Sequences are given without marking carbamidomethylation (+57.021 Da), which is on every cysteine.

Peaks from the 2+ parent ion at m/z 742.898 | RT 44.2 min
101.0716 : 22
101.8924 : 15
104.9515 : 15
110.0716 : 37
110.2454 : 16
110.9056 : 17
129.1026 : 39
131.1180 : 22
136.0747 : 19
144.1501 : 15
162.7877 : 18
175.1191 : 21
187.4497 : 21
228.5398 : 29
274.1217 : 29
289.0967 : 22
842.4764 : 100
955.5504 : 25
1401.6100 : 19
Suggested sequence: ICQQLPTLEQVR - 0.90
Mods: only the fixed ones
Formula: C63H109N19O20S
Calculated monoisotopic mass: 1483.7817 Da
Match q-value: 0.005
Protein: Nicotinate phosphoribosyltransferase (Naprt, Q9VQX4)
Location: 495-506
Protein's organism: Drosophila melanogaster
Neutral mass: 1483.781 Da
Residues the ladder does not order: I1-C2, P6-V11
Peaks accounted for: 175.1191 = y1+, 842.4764 = y7+, 955.5504 = y8+, 274.1217 = b2+, 101.0716 = imm(Q)

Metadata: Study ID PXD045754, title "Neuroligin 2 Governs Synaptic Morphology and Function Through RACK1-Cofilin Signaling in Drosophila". Biological source: Drosophila melanogaster. Sample details: extract: affinity pull-down. Digest: trypsin. Peptides were fragmented with HCD and the spectra were recorded on Q Exactive.